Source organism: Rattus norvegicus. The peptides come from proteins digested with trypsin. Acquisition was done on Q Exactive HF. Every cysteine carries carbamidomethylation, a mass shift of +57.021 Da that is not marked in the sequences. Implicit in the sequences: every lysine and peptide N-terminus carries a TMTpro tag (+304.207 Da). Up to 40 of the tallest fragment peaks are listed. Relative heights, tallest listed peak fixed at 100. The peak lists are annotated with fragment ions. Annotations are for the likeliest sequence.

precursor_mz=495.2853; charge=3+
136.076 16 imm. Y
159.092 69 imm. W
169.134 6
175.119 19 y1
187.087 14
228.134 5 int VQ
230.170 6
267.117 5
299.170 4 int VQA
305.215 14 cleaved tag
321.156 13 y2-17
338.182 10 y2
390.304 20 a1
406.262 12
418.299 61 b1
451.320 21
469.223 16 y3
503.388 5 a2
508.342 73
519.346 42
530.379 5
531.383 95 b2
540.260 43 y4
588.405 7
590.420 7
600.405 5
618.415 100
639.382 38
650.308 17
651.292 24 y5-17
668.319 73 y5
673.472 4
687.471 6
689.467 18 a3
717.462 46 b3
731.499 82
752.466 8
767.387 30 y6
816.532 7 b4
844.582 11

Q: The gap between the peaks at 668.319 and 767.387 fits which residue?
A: The observed gap, 99.068, agrees with the residue mass of valine (V), 99.068.

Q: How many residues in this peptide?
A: It has 9 residues.

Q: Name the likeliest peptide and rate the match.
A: ILWVQAMYR (secure)